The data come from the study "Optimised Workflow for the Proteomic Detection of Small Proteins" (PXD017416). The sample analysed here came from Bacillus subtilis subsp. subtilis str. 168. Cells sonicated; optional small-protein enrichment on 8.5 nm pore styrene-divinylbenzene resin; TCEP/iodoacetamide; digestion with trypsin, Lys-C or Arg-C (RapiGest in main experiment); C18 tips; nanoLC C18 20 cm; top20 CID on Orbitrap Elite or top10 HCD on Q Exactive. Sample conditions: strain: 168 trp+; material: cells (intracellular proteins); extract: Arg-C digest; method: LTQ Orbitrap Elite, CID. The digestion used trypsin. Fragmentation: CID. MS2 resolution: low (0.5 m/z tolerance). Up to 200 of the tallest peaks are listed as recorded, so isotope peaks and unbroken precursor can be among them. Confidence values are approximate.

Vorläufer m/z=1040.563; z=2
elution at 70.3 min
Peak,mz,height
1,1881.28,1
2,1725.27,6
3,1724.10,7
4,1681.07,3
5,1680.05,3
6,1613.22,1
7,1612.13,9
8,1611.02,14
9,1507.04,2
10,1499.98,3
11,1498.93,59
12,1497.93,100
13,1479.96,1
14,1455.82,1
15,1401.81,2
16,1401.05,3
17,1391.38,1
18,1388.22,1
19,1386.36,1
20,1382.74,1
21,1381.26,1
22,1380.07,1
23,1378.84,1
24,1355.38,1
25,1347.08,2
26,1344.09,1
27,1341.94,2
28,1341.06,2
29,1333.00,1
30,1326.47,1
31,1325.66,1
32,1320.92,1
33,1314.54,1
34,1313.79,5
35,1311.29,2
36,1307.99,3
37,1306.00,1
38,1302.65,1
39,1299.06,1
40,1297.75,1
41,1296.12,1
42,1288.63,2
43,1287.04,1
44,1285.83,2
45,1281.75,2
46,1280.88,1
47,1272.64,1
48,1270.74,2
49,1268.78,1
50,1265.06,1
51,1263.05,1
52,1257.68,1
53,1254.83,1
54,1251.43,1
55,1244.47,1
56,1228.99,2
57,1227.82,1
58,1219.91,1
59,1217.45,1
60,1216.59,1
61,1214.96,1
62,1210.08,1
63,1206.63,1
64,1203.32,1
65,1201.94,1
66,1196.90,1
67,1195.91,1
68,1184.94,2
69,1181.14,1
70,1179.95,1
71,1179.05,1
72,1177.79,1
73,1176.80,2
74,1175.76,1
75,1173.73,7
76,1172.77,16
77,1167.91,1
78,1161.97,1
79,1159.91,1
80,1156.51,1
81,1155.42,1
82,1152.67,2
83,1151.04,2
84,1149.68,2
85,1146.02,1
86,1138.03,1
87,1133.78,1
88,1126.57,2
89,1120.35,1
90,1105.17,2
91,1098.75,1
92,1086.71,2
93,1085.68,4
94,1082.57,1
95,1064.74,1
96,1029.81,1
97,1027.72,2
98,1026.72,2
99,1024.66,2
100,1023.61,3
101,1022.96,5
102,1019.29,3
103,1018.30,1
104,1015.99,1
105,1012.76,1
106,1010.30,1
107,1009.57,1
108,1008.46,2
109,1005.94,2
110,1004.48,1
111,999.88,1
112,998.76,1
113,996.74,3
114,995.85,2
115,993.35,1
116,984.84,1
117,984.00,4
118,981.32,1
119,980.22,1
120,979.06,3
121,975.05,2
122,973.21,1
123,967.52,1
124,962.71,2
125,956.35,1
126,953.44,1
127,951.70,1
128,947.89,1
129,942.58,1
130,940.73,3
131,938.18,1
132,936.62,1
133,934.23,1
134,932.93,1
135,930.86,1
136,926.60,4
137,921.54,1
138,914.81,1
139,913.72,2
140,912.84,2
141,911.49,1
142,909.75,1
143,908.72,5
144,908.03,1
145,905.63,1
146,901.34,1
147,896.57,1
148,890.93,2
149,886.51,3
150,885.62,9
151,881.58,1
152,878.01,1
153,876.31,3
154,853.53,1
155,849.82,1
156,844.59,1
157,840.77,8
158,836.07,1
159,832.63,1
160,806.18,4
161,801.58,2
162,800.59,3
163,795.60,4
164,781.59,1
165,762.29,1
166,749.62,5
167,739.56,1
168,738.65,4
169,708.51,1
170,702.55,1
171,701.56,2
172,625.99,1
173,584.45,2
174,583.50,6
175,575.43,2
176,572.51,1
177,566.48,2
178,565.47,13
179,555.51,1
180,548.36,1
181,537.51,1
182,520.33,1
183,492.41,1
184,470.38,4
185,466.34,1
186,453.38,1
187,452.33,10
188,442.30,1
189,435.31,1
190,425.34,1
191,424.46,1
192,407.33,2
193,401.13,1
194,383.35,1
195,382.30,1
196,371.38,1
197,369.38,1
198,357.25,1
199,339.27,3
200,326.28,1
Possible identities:
* TVGVIIPDISSIFYSELAR: high, 99%
Formula: C96H154N22O29; Calculated mass: 2079.1252 Da; Backbone bonds with an ion: 9 of 18; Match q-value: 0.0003; Protein match: Catabolite control protein A (ccpA, P25144); Taxon: Bacillus subtilis; Neutral mass: 2079.111 Da
Assigned peaks: 339.27 (b4-18); 452.33 (b5-18); 453.38 (b5-18 isotope); 565.47 (b6-18); 566.48 (b6-18 isotope); 583.50 (b6); 584.45 (b6 isotope); 738.65 (y6); 739.56 (y6 isotope); 749.62 (y13^2); 795.60 (b8); 806.18 (y14^2); 885.62 (y7); 886.51 (y7 isotope); 908.72 (b9); 909.75 (b9 isotope); 940.73 (y17^2); 995.85 (b10); 1085.68 (y9); 1086.71 (y9 isotope); 1172.77 (y10); 1173.73 (y10 isotope); 1497.93 (y13); 1498.93 (y13 isotope); 1611.02 (y14); 1612.13 (y14 isotope); 1724.10 (y15); 1725.27 (y15 isotope)